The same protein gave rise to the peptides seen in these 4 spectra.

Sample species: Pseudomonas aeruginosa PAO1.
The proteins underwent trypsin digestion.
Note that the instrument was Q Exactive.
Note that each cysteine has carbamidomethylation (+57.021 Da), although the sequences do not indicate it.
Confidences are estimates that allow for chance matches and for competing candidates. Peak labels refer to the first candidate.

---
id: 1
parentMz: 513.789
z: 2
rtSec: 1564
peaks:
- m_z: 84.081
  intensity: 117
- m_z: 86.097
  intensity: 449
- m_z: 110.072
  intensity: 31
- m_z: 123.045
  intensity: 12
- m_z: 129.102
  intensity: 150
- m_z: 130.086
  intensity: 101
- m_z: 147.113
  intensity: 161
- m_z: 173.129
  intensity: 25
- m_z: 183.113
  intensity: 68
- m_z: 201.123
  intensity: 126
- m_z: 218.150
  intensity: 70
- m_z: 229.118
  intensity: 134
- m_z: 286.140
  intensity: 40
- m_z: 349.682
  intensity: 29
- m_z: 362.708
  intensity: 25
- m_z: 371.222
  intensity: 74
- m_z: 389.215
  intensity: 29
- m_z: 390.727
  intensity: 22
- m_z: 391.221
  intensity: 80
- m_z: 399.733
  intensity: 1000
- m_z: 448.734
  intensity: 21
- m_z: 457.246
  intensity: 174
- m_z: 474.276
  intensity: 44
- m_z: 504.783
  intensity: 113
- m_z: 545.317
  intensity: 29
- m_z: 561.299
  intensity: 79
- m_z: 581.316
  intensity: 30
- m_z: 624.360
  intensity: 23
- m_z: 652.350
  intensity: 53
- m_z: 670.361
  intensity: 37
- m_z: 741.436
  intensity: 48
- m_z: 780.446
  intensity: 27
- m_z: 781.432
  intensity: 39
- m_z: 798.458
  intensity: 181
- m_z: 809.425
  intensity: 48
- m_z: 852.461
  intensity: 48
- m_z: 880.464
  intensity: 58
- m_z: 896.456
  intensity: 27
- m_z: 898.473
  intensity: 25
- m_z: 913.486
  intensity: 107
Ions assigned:
* 399.73 = y8++
* 86.10 = imm L/I
* 798.46 = y8
* 457.25 = y9++
* 147.11 = y1
* 129.10 = y1-H2O
* 229.12 = b2
* 201.12 = a2
* 84.08 = imm K-NH3
* 504.78 = prec-H2O++
* 913.49 = y9
* 130.09 = y1-NH3
* 391.22 = y8-NH3++
* 371.22 = y7++
* 218.15 = y2
* 880.46 = b9
* 809.43 = b8
* 741.44 = y7
* 286.14 = b3
* 781.43 = y8-NH3
* 389.22 = y4
* 545.32 = y5
* 896.46 = y9-NH3
* 362.71 = y7-NH3++
* 448.73 = y9-NH3++
Best match: LDGPVRGNAK
Probability: 0.99

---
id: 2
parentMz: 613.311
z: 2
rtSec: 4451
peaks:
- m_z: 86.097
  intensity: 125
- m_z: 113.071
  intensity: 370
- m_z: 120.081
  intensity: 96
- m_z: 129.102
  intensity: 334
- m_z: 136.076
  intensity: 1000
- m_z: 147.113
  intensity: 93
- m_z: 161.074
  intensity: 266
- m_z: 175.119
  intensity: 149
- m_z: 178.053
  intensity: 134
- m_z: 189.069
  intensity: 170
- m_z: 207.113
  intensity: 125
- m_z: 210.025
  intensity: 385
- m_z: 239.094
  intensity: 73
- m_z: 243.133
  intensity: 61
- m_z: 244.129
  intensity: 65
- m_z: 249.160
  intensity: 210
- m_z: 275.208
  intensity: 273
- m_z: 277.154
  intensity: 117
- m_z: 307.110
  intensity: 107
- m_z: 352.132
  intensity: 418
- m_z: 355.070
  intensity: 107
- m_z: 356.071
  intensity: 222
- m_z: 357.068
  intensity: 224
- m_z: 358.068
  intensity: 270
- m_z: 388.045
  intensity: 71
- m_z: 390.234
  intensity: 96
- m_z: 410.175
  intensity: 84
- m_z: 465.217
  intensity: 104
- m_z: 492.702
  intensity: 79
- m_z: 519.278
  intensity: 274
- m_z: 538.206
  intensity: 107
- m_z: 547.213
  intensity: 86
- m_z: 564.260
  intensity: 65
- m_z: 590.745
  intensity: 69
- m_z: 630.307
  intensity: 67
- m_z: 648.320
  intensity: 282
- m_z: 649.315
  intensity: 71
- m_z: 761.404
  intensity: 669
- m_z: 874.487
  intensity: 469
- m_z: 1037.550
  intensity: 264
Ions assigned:
* 136.08 = imm Y
* 761.40 = y6
* 874.49 = y7
* 352.13 = b3
* 129.10 = y1-H2O
* 648.32 = y5
* 519.28 = y4
* 275.21 = y2
* 161.07 = a2
* 1037.55 = y8
* 249.16 = int(YL-CO)
* 189.07 = b2
* 86.10 = imm L/I
* 277.15 = int(YL)
* 465.22 = b4
* 390.23 = y3
* 147.11 = y1
* 630.31 = y5-H2O
* 244.13 = int(DK)
* 243.13 = int(LE)
Best match: GMYLLEEDKK
Probability: 0.99

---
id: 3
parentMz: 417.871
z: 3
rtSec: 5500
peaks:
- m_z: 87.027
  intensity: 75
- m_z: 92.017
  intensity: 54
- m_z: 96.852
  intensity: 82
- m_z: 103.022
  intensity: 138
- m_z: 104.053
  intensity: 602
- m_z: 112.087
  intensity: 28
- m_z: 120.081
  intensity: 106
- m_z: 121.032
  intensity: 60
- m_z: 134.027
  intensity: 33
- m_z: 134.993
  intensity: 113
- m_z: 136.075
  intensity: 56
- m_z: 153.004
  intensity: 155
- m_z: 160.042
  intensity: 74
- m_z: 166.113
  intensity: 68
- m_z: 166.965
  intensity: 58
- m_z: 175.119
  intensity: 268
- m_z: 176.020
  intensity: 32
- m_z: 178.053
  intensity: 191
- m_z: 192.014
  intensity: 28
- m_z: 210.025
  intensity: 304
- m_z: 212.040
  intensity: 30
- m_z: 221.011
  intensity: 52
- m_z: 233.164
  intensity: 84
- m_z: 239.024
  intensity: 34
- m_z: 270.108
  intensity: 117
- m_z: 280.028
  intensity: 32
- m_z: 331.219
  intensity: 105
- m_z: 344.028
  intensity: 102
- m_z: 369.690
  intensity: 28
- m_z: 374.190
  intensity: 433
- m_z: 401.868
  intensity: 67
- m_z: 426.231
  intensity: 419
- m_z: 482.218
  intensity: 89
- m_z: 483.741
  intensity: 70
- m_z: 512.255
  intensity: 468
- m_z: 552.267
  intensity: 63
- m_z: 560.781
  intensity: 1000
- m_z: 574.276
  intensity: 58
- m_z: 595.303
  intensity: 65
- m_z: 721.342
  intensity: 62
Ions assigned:
* 560.78 = y9++
* 104.05 = imm M
* 512.26 = y8++
* 374.19 = y9+++
* 426.23 = y6++
* 175.12 = y1
* 270.11 = int(PGD)
* 120.08 = imm F
* 331.22 = y2
* 483.74 = y7++
* 166.11 = y2++
* 552.27 = y9-NH3++
* 721.34 = y5-NH3
* 574.28 = y4-NH3
* 369.69 = y5++
* 112.09 = imm R-NH3
Best match: MPGDLFMERR
Probability: 0.99

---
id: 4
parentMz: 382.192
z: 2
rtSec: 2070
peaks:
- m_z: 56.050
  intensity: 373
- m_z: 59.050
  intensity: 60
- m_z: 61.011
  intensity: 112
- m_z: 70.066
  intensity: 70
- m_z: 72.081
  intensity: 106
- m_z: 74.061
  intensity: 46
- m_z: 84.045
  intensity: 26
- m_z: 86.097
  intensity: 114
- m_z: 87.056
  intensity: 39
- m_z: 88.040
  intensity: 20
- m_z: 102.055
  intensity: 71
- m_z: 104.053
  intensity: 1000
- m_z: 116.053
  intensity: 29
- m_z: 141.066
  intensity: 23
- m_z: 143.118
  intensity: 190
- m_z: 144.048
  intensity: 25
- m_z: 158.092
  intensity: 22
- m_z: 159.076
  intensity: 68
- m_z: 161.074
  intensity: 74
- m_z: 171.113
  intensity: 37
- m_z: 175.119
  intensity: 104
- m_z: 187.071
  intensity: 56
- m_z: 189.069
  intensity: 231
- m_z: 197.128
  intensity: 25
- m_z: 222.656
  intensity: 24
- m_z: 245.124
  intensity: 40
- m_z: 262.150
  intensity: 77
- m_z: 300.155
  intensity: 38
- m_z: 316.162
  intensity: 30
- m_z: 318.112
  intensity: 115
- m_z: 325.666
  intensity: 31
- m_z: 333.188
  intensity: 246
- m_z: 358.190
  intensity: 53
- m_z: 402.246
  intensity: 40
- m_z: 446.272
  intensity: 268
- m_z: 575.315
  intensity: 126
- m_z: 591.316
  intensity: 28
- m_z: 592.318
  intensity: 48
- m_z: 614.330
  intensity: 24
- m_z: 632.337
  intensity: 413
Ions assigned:
* 104.05 = imm M
* 632.34 = y6
* 446.27 = y4
* 333.19 = y3
* 189.07 = b2
* 575.32 = y5
* 318.11 = b3
* 86.10 = imm L/I
* 175.12 = y1
* 262.15 = y2
* 161.07 = a2
* 102.06 = imm E
* 159.08 = int(AS)
* 187.07 = int(GE)
* 245.12 = y2-NH3
* 300.16 = int(GEL)
* 316.16 = y3-NH3
* 84.05 = imm E-H2O
* 614.33 = y6-H2O
* 141.07 = int(AS-H2O)
* 158.09 = y1-NH3
Best match: MGELASR
Probability: 0.99

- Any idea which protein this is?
  Pyruvate dehydrogenase E1 component (aceE, Q59637).

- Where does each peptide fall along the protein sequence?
  MGELASR (35-41), MPGDLFMERR (66-75), LDGPVRGNAK (259-268), GMYLLEEDKK (705-714).

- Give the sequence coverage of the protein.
  Coverage: 37 of 882 residues, 4%.